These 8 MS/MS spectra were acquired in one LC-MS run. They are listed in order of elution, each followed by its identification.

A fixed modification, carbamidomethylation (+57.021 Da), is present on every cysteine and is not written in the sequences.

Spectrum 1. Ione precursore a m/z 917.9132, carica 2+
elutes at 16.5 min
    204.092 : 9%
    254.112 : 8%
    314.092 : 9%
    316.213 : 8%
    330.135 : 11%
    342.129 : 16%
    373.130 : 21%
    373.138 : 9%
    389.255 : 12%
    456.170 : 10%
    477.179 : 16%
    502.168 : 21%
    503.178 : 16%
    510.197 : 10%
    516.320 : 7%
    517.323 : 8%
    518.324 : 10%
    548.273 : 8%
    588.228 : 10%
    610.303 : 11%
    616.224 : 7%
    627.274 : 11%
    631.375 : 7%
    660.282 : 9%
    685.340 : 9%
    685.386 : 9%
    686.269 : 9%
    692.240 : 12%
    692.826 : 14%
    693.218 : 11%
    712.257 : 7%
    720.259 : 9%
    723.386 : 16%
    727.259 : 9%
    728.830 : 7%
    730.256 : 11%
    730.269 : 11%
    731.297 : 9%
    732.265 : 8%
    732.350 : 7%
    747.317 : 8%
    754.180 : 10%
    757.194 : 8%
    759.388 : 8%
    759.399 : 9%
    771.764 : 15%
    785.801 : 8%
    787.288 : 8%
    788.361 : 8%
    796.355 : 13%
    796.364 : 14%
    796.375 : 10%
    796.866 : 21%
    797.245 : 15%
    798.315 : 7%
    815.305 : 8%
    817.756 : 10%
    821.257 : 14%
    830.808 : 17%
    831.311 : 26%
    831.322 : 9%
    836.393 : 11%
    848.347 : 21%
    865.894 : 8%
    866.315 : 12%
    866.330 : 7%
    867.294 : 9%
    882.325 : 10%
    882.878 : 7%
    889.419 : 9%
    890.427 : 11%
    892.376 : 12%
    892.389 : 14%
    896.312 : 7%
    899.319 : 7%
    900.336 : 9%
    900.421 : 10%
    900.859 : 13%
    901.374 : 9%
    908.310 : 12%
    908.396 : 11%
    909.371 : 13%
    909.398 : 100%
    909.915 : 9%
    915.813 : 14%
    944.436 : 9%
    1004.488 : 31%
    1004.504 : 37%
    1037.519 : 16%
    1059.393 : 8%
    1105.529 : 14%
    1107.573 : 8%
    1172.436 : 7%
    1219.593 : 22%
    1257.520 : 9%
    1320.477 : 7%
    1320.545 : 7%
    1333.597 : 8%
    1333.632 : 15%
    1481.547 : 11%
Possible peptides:
* DQEENNTSGTNEQQIK [99%]
PTMs: none; Formula: C71H115N23O34; Error: +7.7 ppm; Share of listed intensity explained: 30%; Bonds covered: 8 of 15; Order not fixed by the main ion series: D1-Q2, S8-T10, N11-E12, Q13-K16
Interpreted peaks: [(373.138, "b3"), (502.168, "b4"), (516.320, "y4"), (588.228, "a5"), (610.303, "y11++"), (616.224, "b5"), (712.257, "b6-H2O"), (730.269, "b6"), (759.399, "y6"), (796.364, "y14++"), (796.866, "y14++ M+1"), (831.311, "b7"), (900.336, "b8-H2O"), (909.398, "prec-NH3++"), (1004.504, "y9"), (1059.393, "b10-NH3"), (1105.529, "y10"), (1172.436, "b11-H2O"), (1219.593, "y11"), (1333.632, "y12")]

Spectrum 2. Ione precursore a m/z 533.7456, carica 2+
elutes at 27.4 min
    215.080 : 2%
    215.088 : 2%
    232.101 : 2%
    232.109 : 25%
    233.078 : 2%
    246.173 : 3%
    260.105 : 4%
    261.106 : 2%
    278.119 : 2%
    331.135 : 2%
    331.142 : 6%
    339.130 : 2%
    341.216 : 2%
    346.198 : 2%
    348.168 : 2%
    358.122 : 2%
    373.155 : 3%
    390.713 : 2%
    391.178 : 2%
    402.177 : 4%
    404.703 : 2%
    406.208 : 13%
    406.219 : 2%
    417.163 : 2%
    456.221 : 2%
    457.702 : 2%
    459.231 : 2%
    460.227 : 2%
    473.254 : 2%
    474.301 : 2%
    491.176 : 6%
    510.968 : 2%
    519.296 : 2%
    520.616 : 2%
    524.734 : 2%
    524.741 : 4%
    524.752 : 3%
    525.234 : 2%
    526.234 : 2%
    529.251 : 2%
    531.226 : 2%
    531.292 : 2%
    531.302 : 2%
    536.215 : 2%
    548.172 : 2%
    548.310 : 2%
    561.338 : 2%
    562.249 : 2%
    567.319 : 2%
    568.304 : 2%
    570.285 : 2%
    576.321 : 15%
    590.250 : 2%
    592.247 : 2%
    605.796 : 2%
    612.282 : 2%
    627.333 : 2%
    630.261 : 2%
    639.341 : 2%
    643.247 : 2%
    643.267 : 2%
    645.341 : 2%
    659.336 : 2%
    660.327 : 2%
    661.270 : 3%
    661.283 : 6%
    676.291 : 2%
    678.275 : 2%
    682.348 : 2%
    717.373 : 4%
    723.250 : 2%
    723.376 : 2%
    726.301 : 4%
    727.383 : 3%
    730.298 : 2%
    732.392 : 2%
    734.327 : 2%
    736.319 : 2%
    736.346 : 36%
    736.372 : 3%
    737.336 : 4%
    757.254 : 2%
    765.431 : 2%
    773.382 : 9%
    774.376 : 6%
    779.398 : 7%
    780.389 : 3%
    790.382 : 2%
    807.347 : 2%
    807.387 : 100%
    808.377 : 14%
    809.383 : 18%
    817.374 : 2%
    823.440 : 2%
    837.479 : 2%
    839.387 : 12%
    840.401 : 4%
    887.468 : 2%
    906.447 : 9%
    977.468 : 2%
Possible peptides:
* CVACGICVK [99%]
PTMs: only the fixed ones; Formula: C42H75N13O13S3; Error: -0.3 ppm; Share of listed intensity explained: 50%; Bonds covered: 6 of 8; Order not fixed by the main ion series: C7-K9
Interpreted peaks: [(232.109, "a2"), (260.105, "b2"), (331.142, "b3"), (402.177, "internal ACGI"), (406.208, "y3"), (491.176, "b4"), (519.296, "y4"), (524.741, "prec-H2O++"), (525.234, "prec-NH3++"), (576.321, "y5"), (643.267, "b6-H2O"), (661.283, "b6"), (736.346, "y6"), (807.387, "y7"), (906.447, "y8")]

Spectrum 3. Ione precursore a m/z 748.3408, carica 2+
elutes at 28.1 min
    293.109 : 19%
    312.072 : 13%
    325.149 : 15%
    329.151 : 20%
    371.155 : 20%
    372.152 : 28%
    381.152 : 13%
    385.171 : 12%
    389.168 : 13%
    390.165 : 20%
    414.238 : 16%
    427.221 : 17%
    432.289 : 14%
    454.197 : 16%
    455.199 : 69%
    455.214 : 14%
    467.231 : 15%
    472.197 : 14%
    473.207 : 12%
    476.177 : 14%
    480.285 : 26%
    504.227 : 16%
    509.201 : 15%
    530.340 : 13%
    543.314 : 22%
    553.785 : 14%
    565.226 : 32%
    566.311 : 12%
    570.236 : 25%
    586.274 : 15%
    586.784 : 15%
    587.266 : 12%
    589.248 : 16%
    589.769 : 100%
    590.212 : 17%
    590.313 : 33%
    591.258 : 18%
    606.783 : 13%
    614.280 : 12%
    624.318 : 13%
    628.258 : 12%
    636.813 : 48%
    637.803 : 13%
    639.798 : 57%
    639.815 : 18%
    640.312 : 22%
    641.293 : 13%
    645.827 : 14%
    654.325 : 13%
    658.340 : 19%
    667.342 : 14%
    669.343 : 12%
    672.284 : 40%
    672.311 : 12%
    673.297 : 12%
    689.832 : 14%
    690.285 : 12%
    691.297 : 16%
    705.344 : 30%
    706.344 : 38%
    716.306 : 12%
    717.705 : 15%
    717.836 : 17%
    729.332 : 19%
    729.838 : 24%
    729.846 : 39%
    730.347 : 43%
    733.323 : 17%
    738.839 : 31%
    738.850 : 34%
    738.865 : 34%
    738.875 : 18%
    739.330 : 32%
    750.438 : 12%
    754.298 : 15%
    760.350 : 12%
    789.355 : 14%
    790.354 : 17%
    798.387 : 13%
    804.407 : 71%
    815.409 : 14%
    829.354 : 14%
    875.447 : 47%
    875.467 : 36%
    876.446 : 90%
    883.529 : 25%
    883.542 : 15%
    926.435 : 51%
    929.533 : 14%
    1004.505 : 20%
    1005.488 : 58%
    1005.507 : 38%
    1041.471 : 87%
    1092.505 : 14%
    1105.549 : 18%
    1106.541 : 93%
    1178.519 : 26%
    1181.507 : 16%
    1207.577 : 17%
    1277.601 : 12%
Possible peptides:
* SMVHDQMTVYER [99%]
PTMs: none; Formula: C62H98N18O21S2; Error: +5.0 ppm; Share of listed intensity explained: 16%; Bonds covered: 7 of 11; Order not fixed by the main ion series: S1-M2, T8-V9, Y10-R12
Interpreted peaks: [(455.214, "b4"), (467.231, "y3"), (570.236, "b5"), (589.769, "y9++"), (667.342, "y5"), (739.330, "prec-H2O++"), (798.387, "y6"), (926.435, "y7"), (1041.471, "y8"), (1178.519, "y9"), (1277.601, "y10")]
Looks chimeric with: GETTTEAVDAATAEK, 2+, precursor 747.35. Ions: b4 389.168, y6 590.313, y7 705.344, y9 875.447, y11 1105.549

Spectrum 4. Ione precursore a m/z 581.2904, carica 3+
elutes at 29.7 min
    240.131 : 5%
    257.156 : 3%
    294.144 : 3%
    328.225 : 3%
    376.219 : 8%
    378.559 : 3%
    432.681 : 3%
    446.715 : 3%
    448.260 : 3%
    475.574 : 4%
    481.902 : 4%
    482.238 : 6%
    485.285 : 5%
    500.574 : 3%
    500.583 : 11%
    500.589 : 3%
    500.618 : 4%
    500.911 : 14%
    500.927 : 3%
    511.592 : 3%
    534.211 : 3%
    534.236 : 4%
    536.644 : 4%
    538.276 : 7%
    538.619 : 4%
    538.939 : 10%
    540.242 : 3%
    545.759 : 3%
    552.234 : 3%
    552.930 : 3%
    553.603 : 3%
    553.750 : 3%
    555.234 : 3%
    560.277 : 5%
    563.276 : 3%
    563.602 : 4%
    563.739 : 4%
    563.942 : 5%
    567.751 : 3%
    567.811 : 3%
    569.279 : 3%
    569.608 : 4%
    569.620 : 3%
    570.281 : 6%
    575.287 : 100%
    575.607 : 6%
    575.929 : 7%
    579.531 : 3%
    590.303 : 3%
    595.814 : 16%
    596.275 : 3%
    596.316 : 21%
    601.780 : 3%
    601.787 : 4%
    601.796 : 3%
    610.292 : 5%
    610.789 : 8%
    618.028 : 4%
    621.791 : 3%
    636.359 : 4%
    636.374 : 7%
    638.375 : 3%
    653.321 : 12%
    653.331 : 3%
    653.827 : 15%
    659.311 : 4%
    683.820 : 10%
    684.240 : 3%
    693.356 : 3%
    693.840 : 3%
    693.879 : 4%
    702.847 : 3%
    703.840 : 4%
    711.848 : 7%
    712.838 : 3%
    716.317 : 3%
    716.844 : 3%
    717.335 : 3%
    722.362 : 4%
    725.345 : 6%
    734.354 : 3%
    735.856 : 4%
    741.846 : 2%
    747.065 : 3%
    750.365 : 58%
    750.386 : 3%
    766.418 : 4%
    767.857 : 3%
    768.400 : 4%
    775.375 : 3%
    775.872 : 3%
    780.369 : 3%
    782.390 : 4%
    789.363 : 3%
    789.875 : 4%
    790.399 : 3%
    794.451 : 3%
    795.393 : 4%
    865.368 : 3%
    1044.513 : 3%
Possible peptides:
* EIGHDGPREDLFTQK [99%]
PTMs: none; Formula: C75H116N22O26; Error: +3.6 ppm; Share of listed intensity explained: 52%; Bonds covered: 8 of 14; Order not fixed by the main ion series: G3-H4, G6-D10, Q14-K15
Interpreted peaks: [(376.219, "y3"), (500.583, "y13+++"), (534.236, "b5-H2O"), (538.276, "y14+++"), (552.234, "b5"), (553.750, "b10++"), (575.287, "prec-H2O+++"), (575.607, "prec-NH3+++"), (595.814, "y10++"), (596.316, "y10++ M+1"), (601.780, "b11-NH3++"), (610.292, "b11++"), (636.374, "y5"), (653.321, "y11++"), (653.827, "y11++ M+1"), (683.820, "b12++"), (712.838, "y12-H2O++"), (725.345, "b13-H2O++"), (734.354, "b13++"), (741.846, "y13-NH3++"), (750.365, "y13++"), (789.363, "b14-H2O++"), (789.875, "b14-NH3++")]

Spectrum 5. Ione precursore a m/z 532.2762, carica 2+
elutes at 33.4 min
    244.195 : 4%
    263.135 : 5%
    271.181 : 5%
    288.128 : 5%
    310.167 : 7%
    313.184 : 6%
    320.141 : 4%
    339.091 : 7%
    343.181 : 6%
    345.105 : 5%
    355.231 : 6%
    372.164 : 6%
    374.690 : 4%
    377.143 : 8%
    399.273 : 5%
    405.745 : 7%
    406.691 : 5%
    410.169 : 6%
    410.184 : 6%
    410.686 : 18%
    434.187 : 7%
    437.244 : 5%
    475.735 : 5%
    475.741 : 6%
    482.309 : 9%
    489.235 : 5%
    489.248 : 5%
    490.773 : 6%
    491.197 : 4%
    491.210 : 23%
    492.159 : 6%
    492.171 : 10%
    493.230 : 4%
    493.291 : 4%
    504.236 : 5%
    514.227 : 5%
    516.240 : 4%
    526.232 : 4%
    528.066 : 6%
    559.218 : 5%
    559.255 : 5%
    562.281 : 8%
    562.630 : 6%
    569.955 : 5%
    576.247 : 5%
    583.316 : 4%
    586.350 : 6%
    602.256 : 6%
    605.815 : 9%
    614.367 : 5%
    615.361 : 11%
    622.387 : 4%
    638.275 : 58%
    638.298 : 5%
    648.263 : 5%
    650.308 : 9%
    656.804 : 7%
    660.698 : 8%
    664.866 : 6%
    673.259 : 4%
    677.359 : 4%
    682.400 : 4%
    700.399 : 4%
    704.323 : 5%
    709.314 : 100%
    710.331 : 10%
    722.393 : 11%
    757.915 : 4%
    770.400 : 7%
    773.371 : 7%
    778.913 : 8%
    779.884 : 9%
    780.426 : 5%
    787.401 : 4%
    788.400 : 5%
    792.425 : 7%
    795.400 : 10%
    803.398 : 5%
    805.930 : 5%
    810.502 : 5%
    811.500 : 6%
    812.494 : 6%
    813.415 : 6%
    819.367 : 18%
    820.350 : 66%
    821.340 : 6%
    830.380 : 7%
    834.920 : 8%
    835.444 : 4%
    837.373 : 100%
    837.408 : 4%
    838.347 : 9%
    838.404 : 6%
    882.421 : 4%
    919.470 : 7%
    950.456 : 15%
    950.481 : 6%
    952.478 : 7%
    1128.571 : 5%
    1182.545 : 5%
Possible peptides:
* LLQAFGGDDK [99%]
PTMs: none; Formula: C47H74N12O16; Error: +3.1 ppm; Share of listed intensity explained: 45%; Bonds covered: 6 of 9; Order not fixed by the main ion series: G7-K10
Interpreted peaks: [(313.184, "internal LQA"), (345.105, "internal GGDD"), (355.231, "b3"), (377.143, "internal FGGD"), (410.184, "y8-H2O++"), (434.187, "y4"), (475.735, "y9++"), (491.210, "y5"), (638.275, "y6"), (709.314, "y7"), (819.367, "y8-H2O"), (820.350, "y8-NH3"), (837.373, "y8"), (950.456, "y9")]

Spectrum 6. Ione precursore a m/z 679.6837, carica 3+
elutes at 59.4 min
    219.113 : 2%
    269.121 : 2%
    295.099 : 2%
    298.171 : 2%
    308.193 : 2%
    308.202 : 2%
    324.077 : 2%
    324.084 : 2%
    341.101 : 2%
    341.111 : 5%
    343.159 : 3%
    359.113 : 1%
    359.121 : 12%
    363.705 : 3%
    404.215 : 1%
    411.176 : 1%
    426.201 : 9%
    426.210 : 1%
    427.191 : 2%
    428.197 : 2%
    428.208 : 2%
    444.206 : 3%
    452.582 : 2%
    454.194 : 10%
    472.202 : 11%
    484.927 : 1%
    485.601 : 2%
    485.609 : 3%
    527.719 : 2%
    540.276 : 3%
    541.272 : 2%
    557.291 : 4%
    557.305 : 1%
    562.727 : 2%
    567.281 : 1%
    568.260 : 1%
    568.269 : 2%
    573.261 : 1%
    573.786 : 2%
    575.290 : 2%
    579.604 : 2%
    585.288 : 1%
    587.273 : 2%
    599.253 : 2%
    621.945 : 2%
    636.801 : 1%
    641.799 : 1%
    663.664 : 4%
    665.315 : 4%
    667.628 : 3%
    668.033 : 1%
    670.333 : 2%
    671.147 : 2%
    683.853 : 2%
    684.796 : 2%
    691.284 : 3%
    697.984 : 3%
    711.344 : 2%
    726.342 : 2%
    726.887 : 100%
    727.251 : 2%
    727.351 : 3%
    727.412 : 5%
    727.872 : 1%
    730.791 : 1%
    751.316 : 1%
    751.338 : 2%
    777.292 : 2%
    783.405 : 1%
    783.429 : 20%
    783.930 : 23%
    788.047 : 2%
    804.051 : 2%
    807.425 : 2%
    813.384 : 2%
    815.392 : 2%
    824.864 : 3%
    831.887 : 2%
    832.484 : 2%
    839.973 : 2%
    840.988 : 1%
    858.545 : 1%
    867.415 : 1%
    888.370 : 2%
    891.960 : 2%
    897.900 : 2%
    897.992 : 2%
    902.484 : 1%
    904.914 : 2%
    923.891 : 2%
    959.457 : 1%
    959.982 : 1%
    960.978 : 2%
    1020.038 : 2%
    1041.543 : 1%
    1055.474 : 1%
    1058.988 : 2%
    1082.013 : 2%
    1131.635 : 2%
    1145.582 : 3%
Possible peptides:
* ENDILPPLPLSHYFPER [90%]
PTMs: none; Formula: C95H141N23O27; Error: -3.7 ppm; Share of listed intensity explained: 55%; Bonds covered: 5 of 16; Order not fixed by the main ion series: E1-D3, P6-L8, P9-H12, Y13-R17
Interpreted peaks: [(341.111, "b3-H2O"), (343.159, "internal NDI"), (359.121, "b3"), (444.206, "a4"), (454.194, "b4-H2O"), (472.202, "b4"), (557.291, "a5"), (567.281, "b5-H2O"), (568.260, "b5-NH3"), (585.288, "b5"), (665.315, "b6-NH3"), (711.344, "y5"), (726.887, "y12++"), (783.429, "y13++"), (783.930, "y13++ M+1"), (839.973, "y14++"), (1145.582, "y9")]

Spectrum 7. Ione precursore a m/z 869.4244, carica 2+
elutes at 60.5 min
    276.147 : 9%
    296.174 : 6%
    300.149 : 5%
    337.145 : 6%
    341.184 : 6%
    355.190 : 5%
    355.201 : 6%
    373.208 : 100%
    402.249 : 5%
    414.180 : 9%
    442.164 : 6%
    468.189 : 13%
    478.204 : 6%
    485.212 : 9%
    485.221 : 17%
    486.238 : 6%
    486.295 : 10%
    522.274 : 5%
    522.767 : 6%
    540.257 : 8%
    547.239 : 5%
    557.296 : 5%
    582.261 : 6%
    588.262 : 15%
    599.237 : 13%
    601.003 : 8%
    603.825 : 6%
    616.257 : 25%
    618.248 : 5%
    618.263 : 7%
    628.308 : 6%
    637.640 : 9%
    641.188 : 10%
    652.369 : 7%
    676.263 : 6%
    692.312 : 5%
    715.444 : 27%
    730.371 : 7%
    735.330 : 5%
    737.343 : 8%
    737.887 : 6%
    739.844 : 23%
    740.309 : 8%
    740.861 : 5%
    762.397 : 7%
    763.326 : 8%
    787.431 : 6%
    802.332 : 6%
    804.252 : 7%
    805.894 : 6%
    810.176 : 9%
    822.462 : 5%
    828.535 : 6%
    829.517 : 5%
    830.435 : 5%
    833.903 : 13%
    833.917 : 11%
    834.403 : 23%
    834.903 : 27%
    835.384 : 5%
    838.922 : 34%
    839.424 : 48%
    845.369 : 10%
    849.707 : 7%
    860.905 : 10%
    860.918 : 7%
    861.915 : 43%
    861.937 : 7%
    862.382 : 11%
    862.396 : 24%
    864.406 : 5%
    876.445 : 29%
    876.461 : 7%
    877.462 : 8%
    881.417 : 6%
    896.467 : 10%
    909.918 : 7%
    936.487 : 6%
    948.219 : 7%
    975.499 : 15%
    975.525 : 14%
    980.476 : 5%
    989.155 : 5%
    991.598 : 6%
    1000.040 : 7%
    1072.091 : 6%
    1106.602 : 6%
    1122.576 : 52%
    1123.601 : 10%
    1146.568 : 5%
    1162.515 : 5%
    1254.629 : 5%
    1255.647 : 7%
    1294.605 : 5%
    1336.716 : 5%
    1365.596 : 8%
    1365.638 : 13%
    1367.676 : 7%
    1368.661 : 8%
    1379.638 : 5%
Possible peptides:
* APAMNMFVNEFLPEK [99%]
PTMs: none; Formula: C79H120N18O22S2; Error: +4.4 ppm; Share of listed intensity explained: 39%; Bonds covered: 9 of 14; Order not fixed by the main ion series: P2-M4, E10-F11, P13-K15
Interpreted peaks: [(355.201, "y3-H2O"), (373.208, "y3"), (414.180, "internal PAMN"), (468.189, "b5-NH3"), (485.221, "b5"), (486.295, "y4"), (588.262, "a6"), (599.237, "b6-NH3"), (616.257, "b6"), (735.330, "a7"), (740.861, "y12-H2O++"), (762.397, "y6"), (763.326, "b7"), (833.903, "y14++"), (834.403, "a8"), (845.369, "b8-NH3"), (860.905, "prec-NH3++"), (862.396, "b8"), (876.445, "y7"), (975.525, "y8"), (1122.576, "y9"), (1365.638, "b12"), (1367.676, "y11")]

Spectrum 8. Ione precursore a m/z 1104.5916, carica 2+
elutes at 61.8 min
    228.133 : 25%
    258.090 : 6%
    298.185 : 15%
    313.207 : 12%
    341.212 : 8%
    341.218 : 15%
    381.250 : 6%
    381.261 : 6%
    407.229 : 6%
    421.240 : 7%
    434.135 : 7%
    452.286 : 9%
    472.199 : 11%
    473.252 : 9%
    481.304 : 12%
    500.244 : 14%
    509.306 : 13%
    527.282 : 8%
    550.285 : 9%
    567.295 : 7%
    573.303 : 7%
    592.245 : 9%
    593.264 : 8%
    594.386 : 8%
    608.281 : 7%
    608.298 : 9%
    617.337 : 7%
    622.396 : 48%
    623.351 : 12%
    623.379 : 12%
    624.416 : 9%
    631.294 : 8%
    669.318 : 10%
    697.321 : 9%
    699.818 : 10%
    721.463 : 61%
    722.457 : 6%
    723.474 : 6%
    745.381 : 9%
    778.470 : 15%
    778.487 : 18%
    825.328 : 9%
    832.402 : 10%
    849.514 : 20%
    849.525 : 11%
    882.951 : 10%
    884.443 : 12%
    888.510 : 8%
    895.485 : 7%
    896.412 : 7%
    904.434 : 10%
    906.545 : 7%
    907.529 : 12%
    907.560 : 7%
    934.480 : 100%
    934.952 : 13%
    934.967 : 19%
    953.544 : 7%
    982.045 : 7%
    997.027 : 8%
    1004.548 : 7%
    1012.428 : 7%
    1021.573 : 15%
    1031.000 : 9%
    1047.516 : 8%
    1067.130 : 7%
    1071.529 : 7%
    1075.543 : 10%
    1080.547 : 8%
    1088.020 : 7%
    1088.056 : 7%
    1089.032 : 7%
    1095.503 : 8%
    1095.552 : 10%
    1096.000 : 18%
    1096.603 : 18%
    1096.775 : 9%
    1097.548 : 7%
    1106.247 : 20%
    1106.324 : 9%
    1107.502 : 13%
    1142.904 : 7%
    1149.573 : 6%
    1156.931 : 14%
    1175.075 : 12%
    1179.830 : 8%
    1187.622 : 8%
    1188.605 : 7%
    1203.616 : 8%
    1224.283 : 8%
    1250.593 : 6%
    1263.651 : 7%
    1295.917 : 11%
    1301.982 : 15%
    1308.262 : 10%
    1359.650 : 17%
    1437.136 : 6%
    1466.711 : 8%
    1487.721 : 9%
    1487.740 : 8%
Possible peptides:
* GIGLPAIVGAGDLEIDEEAGIAK [90%]
PTMs: none; Formula: C97H162N24O34; Error: +0.1 ppm; Share of listed intensity explained: 32%; Bonds covered: 10 of 22; Order not fixed by the main ion series: G1-G3, P5-A6, L13-I15, D16-K23
Interpreted peaks: [(228.133, "b3"), (341.218, "b4"), (381.250, "internal IGLP"), (509.306, "b6"), (622.396, "b7"), (721.463, "b8"), (778.487, "b9"), (832.402, "y8"), (849.514, "b10"), (906.545, "b11"), (934.480, "y19++"), (1021.573, "b12"), (1187.622, "y11"), (1359.650, "y13"), (1487.721, "y15")]

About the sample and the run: Sample: Candidatus Lokiarchaeum ossiferum. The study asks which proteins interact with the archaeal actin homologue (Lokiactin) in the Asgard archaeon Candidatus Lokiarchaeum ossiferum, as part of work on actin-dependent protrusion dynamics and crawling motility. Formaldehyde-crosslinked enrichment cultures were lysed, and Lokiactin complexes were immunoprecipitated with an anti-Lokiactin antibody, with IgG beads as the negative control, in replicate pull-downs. Mild formaldehyde crosslinking, detergent lysis, anti-Lokiactin or IgG magnetic-bead IP; on-bead LysC/trypsin digestion, C18 StageTips; nanoLC (Aurora C18, 60 min gradient) on timsTOF HT in DDA-PASEF mode; FragPipe label-free quantification. Sample details: material: formaldehyde-crosslinked cell lysate; treatment: IgG beads (control); extract: immunoprecipitation, on-bead digest. The protease used was trypsin. For these measurements the instrument was timsTOF HT.